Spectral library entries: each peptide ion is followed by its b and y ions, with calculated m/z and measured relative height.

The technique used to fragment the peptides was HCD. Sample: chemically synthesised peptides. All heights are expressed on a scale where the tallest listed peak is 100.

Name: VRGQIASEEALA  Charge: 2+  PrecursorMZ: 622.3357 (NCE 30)
203.139; 28 (y2)
256.177; 2 (b2)
274.176; 2 (y3)
313.198; 3 (b3)
356.709; 3 (b7²⁺)
421.230; 10 (b8²⁺)
441.257; 4 (b4)
485.751; 49 (b9²⁺)
521.270; 23 (b10²⁺)
554.341; 14 (b5)
625.378; 25 (b6)
712.410; 12 (b7)
841.453; 19 (b8)
970.495; 37 (b9)
1041.532; 100 (b10)
1154.616; 1 (b11)

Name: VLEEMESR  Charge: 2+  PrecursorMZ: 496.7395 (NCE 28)
175.119; 2 (y1)
213.160; 30 (b2)
261.621; 1 (y4²⁺)
262.151; 8 (y2)
342.202; 3 (b3)
391.194; 6 (y3)
447.205; 5 (y7²⁺)
471.245; 1 (b4)
522.234; 13 (y4)
651.277; 27 (y5)
780.319; 100 (y6)
893.403; 19 (y7)

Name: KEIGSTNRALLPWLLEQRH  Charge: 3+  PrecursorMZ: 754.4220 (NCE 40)
156.077; 100 (y1)
258.145; 24 (b2)
312.178; 6 (y2)
371.229; 10 (b3)
398.227; 8 (y6²⁺)
440.236; 52 (y3)
443.741; 8 (b8²⁺)
479.259; 14 (b9²⁺)
535.801; 12 (b10²⁺)
569.279; 22 (y4)
592.343; 4 (b11²⁺)
682.363; 44 (y5)
795.447; 38 (y6)
946.018; 22 (y16²⁺)
957.511; 8 (b9)
981.526; 22 (y7)
1002.560; 16 (y17²⁺)
1067.082; 14 (y18²⁺)
1070.595; 12 (b10)
1078.579; 52 (y8)
1183.679; 8 (b11)
1191.663; 8 (y9)
1304.747; 6 (y10)
1375.784; 4 (y11)

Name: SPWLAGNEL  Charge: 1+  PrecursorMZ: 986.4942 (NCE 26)
185.092; 9 (b2)
371.171; 82 (b3)
375.187; 4 (y3)
484.255; 85 (b4)
503.246; 26 (y5)
555.293; 100 (b5)
612.314; 31 (b6)
616.330; 42 (y6)
726.357; 39 (b7)
802.409; 27 (y7)
855.400; 87 (b8)
899.462; 11 (y8)

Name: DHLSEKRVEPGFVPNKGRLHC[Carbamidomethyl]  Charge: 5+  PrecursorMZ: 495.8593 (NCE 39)
179.048; 41 (y1)
253.093; 100 (b2)
316.107; 9 (y2)
327.840; 6 (y8³⁺)
366.177; 25 (b3)
385.708; 6 (y6²⁺)
397.875; 1 (b10³⁺)
416.883; 2 (b11³⁺)
429.191; 3 (y3)
433.728; 2 (b7²⁺)
442.730; 15 (y7²⁺)
453.209; 3 (b4)
491.256; 57 (y8²⁺)
540.790; 3 (y9²⁺)
547.783; 8 (b9²⁺)
585.293; 3 (y4)
596.309; 1 (b10²⁺)
624.820; 18 (b11²⁺)
642.314; 25 (y5)
698.354; 6 (b12²⁺)
770.409; 18 (y6)
883.468; 10 (y15²⁺)
884.452; 22 (y7)
981.505; 6 (y8)
1094.559; 1 (b9)
1248.633; 2 (b11)

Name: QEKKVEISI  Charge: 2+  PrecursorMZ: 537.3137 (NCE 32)
132.102; 28 (y1)
219.134; 100 (y2)
258.108; 5 (b2)
332.218; 7 (y3)
386.203; 2 (b3)
408.763; 3 (y7²⁺)
428.250; 3 (b7²⁺)
471.766; 22 (b8²⁺)
514.298; 3 (b4)
613.367; 3 (b5)
688.424; 8 (y6)
742.409; 8 (b6)
816.519; 15 (y7)
855.493; 8 (b7)
942.525; 5 (b8)
945.562; 2 (y8)

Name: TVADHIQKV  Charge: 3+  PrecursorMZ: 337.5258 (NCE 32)
118.086; 68 (y1)
201.123; 30 (b2)
246.181; 100 (y2)
312.695; 61 (y5²⁺)
370.208; 32 (y6²⁺)
374.240; 23 (y3)
405.727; 44 (y7²⁺)
447.246; 14 (b8²⁺)
455.261; 9 (y8²⁺)
487.324; 32 (y4)
624.383; 19 (y5)
739.410; 9 (y6)
810.447; 18 (y7)

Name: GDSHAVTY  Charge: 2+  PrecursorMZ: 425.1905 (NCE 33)
173.056; 4 (b2)
182.081; 100 (y1)
283.129; 26 (y2)
284.130; 4 (b6²⁺)
397.147; 37 (b4)
468.184; 95 (b5)
567.252; 38 (b6)
668.300; 8 (b7)

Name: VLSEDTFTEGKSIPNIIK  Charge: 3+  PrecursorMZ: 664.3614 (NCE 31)
147.113; 15 (y1)
213.160; 32 (b2)
244.166; 1 (y4²⁺)
260.197; 16 (y2)
300.192; 4 (b3)
373.281; 2 (y3)
485.308; 2 (y9²⁺)
487.324; 1 (y4)
549.830; 2 (y10²⁺)
584.377; 40 (y5)
600.353; 7 (y11²⁺)
673.888; 7 (y12²⁺)
697.461; 3 (y6)
724.411; 13 (y13²⁺)
781.925; 17 (y14²⁺)
784.493; 13 (y7)
846.446; 11 (y15²⁺)
889.962; 100 (y16²⁺)
912.588; 3 (y8)
946.504; 18 (y17²⁺)
969.609; 15 (y9)
1098.652; 8 (y10)
1199.699; 14 (y11)
1346.768; 4 (y12)

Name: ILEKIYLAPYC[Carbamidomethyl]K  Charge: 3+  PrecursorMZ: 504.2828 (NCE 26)
147.113; 3 (y1)
227.175; 13 (b2)
284.133; 48 (y4²⁺)
307.143; 17 (y2)
319.652; 7 (y5²⁺)
356.218; 2 (b3)
380.734; 3 (b6²⁺)
437.276; 3 (b7²⁺)
470.207; 13 (y3)
472.794; 1 (b8²⁺)
484.313; 7 (b4)
567.260; 100 (y4)
578.315; 7 (y9²⁺)
597.397; 6 (b5)
638.297; 29 (y5)
642.836; 19 (y10²⁺)
699.378; 23 (y11²⁺)
751.381; 9 (y6)
760.460; 24 (b6)
873.544; 21 (b7)
914.444; 13 (y7)
944.582; 7 (b8)
1027.528; 8 (y8)

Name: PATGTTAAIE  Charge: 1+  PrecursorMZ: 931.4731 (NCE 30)
169.097; 23 (b2)
270.145; 44 (b3)
327.166; 29 (b4)
428.214; 47 (b5)
529.262; 30 (b6)
600.299; 55 (b7)
671.336; 100 (b8)
784.420; 42 (b9)

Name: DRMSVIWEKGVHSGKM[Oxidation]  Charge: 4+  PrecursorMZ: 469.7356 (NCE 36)
166.053; 44 (y1)
245.608; 3 (b4²⁺)
272.135; 11 (b2)
288.134; 16 (y5²⁺)
294.148; 8 (y2)
330.168; 2 (y9³⁺)
351.170; 9 (y3)
366.179; 6 (y7²⁺)
392.194; 11 (y10³⁺)
403.176; 6 (b3)
429.889; 4 (y11³⁺)
430.226; 25 (y8²⁺)
438.202; 23 (y4)
444.723; 3 (b7²⁺)
480.247; 3 (b12³⁺)
490.208; 48 (b4)
494.748; 19 (y9²⁺)
570.963; 1 (b15³⁺)
575.261; 14 (y5)
587.787; 38 (y10²⁺)
589.276; 100 (b5)
601.803; 3 (b10²⁺)
644.329; 6 (y11²⁺)
651.337; 2 (b11²⁺)
702.360; 25 (b6)
731.350; 10 (y7)
737.380; 3 (y13²⁺)
859.445; 6 (y8)
888.440; 2 (b7)
988.488; 2 (y9)
1017.482; 1 (b8)